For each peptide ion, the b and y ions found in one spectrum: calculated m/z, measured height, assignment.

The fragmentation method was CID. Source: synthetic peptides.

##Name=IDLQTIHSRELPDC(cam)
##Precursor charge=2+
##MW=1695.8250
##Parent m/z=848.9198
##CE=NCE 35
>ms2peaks
1306.711 / 100 <b11>, 759.899 / 84 <b13++>, 734.864 / 81 <y12++>, 391.128 / 53 <y3>,
1013.447 / 50 <y8>, 821.452 / 26 <b7>, 653.859 / 25 <b11++>, 876.388 / 23 <y7>,
1227.579 / 17 <y10>, 789.356 / 15 <y6>, 1193.627 / 13 <b10>, 702.386 / 12 <b12++>,
792.378 / 11 <y13++>, 1126.531 / 11 <y9>, 504.212 / 8 <y4>, 684.393 / 8 <b6>,
597.317 / 6 <b10++>, 1064.585 / 5 <b9>, 294.075 / 4 <y2>, 571.309 / 4 <b5>,
678.322 / 4 <y11++>, 614.293 / 3 <y10++>, 908.484 / 3 <b8>, 438.698 / 2 <y7++>,
411.229 / 1 <b7++>, 470.261 / 1 <b4>, 1355.637 / 1 <y11>
//

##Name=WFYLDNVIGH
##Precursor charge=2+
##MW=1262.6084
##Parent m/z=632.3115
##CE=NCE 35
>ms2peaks
930.468 / 100 <y8>, 767.405 / 33 <y7>, 334.155 / 26 <b2>, 654.321 / 25 <y6>,
497.218 / 21 <b3>, 539.294 / 13 <y5>, 610.302 / 13 <b4>, 326.182 / 11 <y3>,
213.098 / 7 <y2>, 725.329 / 5 <b5>, 1077.536 / 5 <y9>, 425.251 / 4 <y4>,
1051.525 / 4 <b8>, 938.441 / 3 <b7>, 465.738 / 2 <y8++>, 1108.546 / 1 <b9>
//

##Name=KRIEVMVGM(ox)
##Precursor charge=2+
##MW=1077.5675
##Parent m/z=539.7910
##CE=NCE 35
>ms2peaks
856.507 / 100 <b7>, 223.075 / 51 <y2>, 757.439 / 51 <b6>, 913.529 / 43 <b8>,
626.398 / 36 <b5>, 428.757 / 22 <b7++>, 322.143 / 21 <y3>, 166.053 / 17 <y1>,
453.184 / 17 <y4>, 527.330 / 14 <b4>, 457.268 / 12 <b8++>, 285.203 / 4 <b2>,
475.744 / 4 <y8++>, 552.252 / 4 <y5>, 379.223 / 3 <b6++>, 398.287 / 3 <b3>,
794.379 / 3 <y7>, 950.480 / 3 <y8>, 313.703 / 2 <b5++>, 681.295 / 2 <y6>
//

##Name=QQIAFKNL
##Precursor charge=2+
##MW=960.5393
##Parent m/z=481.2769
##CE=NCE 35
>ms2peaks
374.240 / 100 <y3>, 353.218 / 33 <y6++>, 521.308 / 29 <y4>, 592.345 / 29 <y5>,
705.429 / 17 <y6>, 246.145 / 8 <y2>, 257.124 / 4 <b2>, 588.314 / 4 <b5>,
716.409 / 4 <b6>
//

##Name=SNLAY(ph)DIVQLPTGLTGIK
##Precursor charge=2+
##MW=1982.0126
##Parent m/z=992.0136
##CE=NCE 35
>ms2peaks
786.472 / 100 <y8>, 1197.555 / 62 <b10>, 899.556 / 49 <y9>, 1027.615 / 37 <y10>,
1126.683 / 24 <y11>, 1084.471 / 23 <b9>, 956.412 / 20 <b8>, 857.344 / 14 <b7>,
1354.794 / 6 <y13>, 1597.824 / 5 <y14>, 629.233 / 4 <b5>, 1239.767 / 4 <y12>,
588.372 / 3 <y6>, 744.260 / 3 <b6>, 1565.761 / 3 <b14>, 418.266 / 2 <y4>,
834.934 / 2 <y15++>, 891.476 / 2 <y16++>, 948.498 / 2 <y17++>, 1666.809 / 2 <b15>,
1836.914 / 2 <b17>, 689.419 / 1 <y7>, 1294.608 / 1 <b11>, 1395.656 / 1 <b12>,
1668.861 / 1 <y15>
//

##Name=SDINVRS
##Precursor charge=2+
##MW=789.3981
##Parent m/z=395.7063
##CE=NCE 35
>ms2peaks
475.262 / 100 <y4>, 588.346 / 97 <y5>, 203.066 / 39 <b2>, 262.151 / 27 <y2>,
294.677 / 27 <y5++>, 361.219 / 26 <y3>, 316.150 / 24 <b3>, 343.185 / 24 <b6++>,
685.363 / 13 <b6>, 529.262 / 11 <b5>, 430.193 / 9 <b4>, 352.190 / 3 <y6++>,
703.373 / 3 <y6>
//

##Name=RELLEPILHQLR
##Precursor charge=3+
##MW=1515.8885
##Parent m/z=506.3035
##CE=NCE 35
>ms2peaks
666.405 / 100 <y5>, 641.362 / 84 <b5>, 438.774 / 72 <y7++>, 553.320 / 58 <y4>,
851.499 / 27 <b7>, 416.262 / 22 <y3>, 333.706 / 17 <y5++>, 277.164 / 13 <y4++>,
964.583 / 12 <b8>, 512.319 / 11 <b4>, 551.324 / 10 <b9++>, 876.541 / 10 <y7>,
369.711 / 8 <b6++>, 615.354 / 8 <b10++>, 288.203 / 6 <y2>, 399.235 / 5 <b3>,
671.896 / 5 <b11++>, 779.489 / 5 <y6>, 738.414 / 4 <b6>, 175.119 / 3 <y1>,
390.248 / 3 <y6++>, 426.253 / 3 <b7++>, 482.795 / 2 <b8++>, 559.838 / 2 <y9++>,
616.380 / 2 <y10++>, 680.901 / 2 <y11++>
//

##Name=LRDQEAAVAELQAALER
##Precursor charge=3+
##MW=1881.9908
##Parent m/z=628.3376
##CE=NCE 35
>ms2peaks
733.884 / 100 <b14++>, 698.365 / 71 <b13++>, 598.817 / 69 <b11++>, 417.246 / 56 <y3>,
488.283 / 48 <y4>, 542.275 / 42 <b10++>, 559.320 / 39 <y5>, 687.378 / 39 <y6>,
854.947 / 37 <b16++>, 662.846 / 27 <b12++>, 585.828 / 26 <y11++>, 442.235 / 23 <b8++>,
304.162 / 22 <y2>, 685.867 / 18 <y13++>, 790.426 / 17 <b15++>, 800.462 / 16 <y7>,
550.309 / 15 <y10++>, 784.395 / 14 <b7>, 477.754 / 13 <b9++>, 500.775 / 13 <y9++>,
642.321 / 12 <b5>, 713.358 / 11 <b6>, 883.463 / 10 <b8>, 929.505 / 10 <y8>,
392.701 / 8 <b7++>, 400.735 / 8 <y7++>, 1000.542 / 7 <y9>, 1099.611 / 7 <y10>,
465.256 / 6 <y8++>, 1083.543 / 6 <b10>, 513.278 / 5 <b4>, 954.500 / 5 <b9>,
621.346 / 4 <y12++>, 749.897 / 4 <y14++>, 344.193 / 3 <y6++>, 385.219 / 2 <b3>,
885.461 / 2 <y16++>, 257.143 / 1 <b4++>, 807.410 / 1 <y15++>, 1196.627 / 1 <b11>
//

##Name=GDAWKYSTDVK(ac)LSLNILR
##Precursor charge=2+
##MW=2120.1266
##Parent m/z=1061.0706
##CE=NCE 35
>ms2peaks
975.046 / 100 <y16++>, 1563.874 / 69 <y13>, 1400.811 / 68 <y12>, 1097.704 / 46 <y9>,
715.446 / 44 <y6>, 998.636 / 44 <y8>, 846.488 / 38 <y14++>, 828.530 / 36 <y7>,
1024.437 / 32 <b9>, 1212.731 / 23 <y10>, 1313.779 / 23 <y11>, 721.330 / 22 <b6>,
1406.695 / 19 <b12>, 939.528 / 18 <y15++>, 1293.611 / 15 <b11>, 628.414 / 12 <y5>,
1123.505 / 12 <b10>, 430.172 / 11 <b4>, 808.362 / 11 <b7>, 515.330 / 10 <y4>,
1032.560 / 8 <y17++>, 1691.969 / 8 <y14>, 1606.811 / 6 <b14>, 549.356 / 5 <y9++>,
1493.727 / 5 <b13>, 1947.022 / 5 <b17>, 558.267 / 4 <b5>, 909.410 / 4 <b8>,
401.287 / 3 <y3>, 703.851 / 3 <b12++>, 860.931 / 3 <b15++>, 1833.938 / 3 <b16>,
1949.085 / 3 <y16>, 657.393 / 2 <y11++>, 782.441 / 2 <y13++>, 803.909 / 2 <b14++>,
917.473 / 2 <b16++>, 1720.854 / 2 <b15>, 647.309 / 1 <b11++>
//

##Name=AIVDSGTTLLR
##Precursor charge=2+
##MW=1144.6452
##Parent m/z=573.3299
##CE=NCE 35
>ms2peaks
961.531 / 100 <y9>, 862.463 / 78 <y8>, 481.269 / 59 <y9++>, 660.404 / 40 <y6>,
747.436 / 39 <y7>, 185.128 / 20 <b2>, 486.256 / 19 <b5>, 502.335 / 17 <y4>,
284.197 / 16 <b3>, 288.203 / 16 <y2>, 603.382 / 14 <y5>, 399.224 / 13 <b4>,
858.457 / 11 <b9>, 971.541 / 11 <b10>, 401.287 / 10 <y3>, 644.325 / 8 <b7>,
543.277 / 7 <b6>, 537.811 / 5 <y10++>, 745.373 / 5 <b8>, 175.119 / 4 <y1>,
302.195 / 3 <y5++>
//

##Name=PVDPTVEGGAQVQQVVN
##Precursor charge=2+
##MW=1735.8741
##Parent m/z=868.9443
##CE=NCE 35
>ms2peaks
609.324 / 100 <b6>, 1128.564 / 97 <y11>, 738.367 / 55 <b7>, 1150.574 / 55 <b12>,
923.447 / 53 <b10>, 999.522 / 45 <y10>, 814.442 / 39 <y7>, 1051.505 / 29 <b11>,
587.315 / 24 <y5>, 1505.759 / 24 <b15>, 1278.632 / 21 <b13>, 686.383 / 16 <y6>,
852.410 / 16 <b9>, 1425.733 / 16 <y14>, 312.155 / 13 <b3>, 795.388 / 13 <b8>,
459.256 / 8 <y4>, 510.256 / 8 <b5>, 942.500 / 8 <y9>, 1227.633 / 8 <y12>,
1406.691 / 8 <b14>, 885.479 / 5 <y8>
//

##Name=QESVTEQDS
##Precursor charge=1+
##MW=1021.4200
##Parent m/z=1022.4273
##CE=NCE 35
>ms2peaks
917.385 / 100 <b8>, 802.358 / 33 <b7>, 579.226 / 28 <y5>, 674.299 / 26 <b6>,
545.257 / 12 <b5>, 765.326 / 8 <y7>, 678.294 / 7 <y6>, 349.135 / 4 <y3>,
444.209 / 4 <b4>, 894.369 / 3 <y8>, 478.178 / 2 <y4>
//